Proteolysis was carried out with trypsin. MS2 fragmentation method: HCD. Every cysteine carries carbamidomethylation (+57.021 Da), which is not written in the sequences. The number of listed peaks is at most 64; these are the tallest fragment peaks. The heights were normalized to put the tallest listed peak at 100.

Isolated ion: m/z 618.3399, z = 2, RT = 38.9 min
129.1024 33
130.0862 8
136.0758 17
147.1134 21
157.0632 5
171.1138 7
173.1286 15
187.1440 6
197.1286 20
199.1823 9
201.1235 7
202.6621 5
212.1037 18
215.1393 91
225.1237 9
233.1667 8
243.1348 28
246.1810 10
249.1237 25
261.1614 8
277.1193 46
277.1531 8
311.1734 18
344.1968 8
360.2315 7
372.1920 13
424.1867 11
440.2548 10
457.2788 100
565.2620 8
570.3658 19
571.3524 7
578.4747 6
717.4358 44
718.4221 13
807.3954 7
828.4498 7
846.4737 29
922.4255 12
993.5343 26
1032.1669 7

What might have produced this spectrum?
{"ELFEFLPNVK": "99%"}

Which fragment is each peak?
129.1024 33 y1-H2O+
130.0862 8 y1-NH3+
136.0758 17 ?
147.1134 21 y1+
157.0632 5 ?
171.1138 7 ?
173.1286 15 ?
187.1440 6 ?
197.1286 20 ?
199.1823 9 ?
201.1235 7 ?
202.6621 5 ?
212.1037 18 int(PN)
215.1393 91 a2+
225.1237 9 b2-H2O+
233.1667 8 int(LF-CO)
243.1348 28 b2+
246.1810 10 y2+
249.1237 25 int(FE-CO)
261.1614 8 int(LF)
277.1193 46 int(FE)
277.1531 8 ?
311.1734 18 int(PNV)
344.1968 8 ?
360.2315 7 ?
372.1920 13 b3-H2O+
424.1867 11 int(FEF)
440.2548 10 y4-NH3+
457.2788 100 y4+
565.2620 8 ?
570.3658 19 y5+
571.3524 7 ?
578.4747 6 ?
717.4358 44 y6+
718.4221 13 ?
807.3954 7 ?
828.4498 7 y7-H2O+
846.4737 29 y7+
922.4255 12 ?
993.5343 26 y8+
1032.1669 7 ?

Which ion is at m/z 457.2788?
That's y4+ at m/z 457.2788, in other words the last 4 residues (PNVK), charge 1+.

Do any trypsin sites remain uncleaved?
No, none.

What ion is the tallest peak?
The annotation at m/z 457.2788 is y4+, which stands for the last 4 residues (PNVK), charge 1+.

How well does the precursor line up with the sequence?
Compared with the calculated m/z (618.3372), the error amounts to +4.4 ppm.